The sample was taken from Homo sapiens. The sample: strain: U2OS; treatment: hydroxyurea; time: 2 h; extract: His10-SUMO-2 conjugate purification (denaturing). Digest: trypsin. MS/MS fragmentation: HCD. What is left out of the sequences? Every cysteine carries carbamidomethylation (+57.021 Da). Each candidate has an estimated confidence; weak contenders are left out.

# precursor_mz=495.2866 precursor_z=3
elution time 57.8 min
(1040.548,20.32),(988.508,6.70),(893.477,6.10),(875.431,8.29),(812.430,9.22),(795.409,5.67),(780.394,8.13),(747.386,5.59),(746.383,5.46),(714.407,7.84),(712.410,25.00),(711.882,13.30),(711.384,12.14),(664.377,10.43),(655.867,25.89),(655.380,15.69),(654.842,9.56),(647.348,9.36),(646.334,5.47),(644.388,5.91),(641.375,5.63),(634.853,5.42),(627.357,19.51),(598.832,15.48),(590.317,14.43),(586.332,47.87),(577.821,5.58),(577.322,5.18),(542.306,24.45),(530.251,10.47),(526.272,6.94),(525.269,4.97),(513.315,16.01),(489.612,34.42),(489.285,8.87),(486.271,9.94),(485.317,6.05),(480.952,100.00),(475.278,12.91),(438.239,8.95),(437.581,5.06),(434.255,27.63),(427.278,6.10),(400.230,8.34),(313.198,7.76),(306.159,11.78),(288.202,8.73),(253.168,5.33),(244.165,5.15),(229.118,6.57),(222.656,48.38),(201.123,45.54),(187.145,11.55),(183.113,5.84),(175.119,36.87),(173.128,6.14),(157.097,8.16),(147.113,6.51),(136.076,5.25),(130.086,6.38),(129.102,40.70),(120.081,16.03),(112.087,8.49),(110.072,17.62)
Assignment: (carb)-LRSINQGLDRLR
ID confidence: high
Chemical formula: C61H110N24O19
Monoisotopic mass: 1482.8379 Da
Bonds covered: 9 of 11
Protein match: Alpha-2-macroglobulin receptor-associated protein (LRPAP1, P30533)
Position in protein: 228-239
Taxon: Homo sapiens
Measured neutral mass: 1482.838 Da
Interpreted peaks: y1 175.119, y2 288.202, y3²⁺ 222.656, y8²⁺ 486.271, y10²⁺ 586.332, y11²⁺ 664.377, b1 157.097, b2 313.198, b3 400.230, b4 513.315, b5 627.357, b7 812.430, b9 1040.548, b10²⁺ 598.832, y3-NH3 427.278, y4-NH3 542.306, y6-NH3 712.410, y10-H2O²⁺ 577.322, y10-NH3²⁺ 577.821, y11-NH3²⁺ 655.867, b7-NH3 795.409, b10-NH3²⁺ 590.317, a1 129.102, a4 485.317, prec-H2O³⁺ 489.285, prec-NH3³⁺ 489.612, int SI-CO 173.128, int SI-H2O 183.113, int SI 201.123, int LD 229.118, imm(R-NH3) 112.087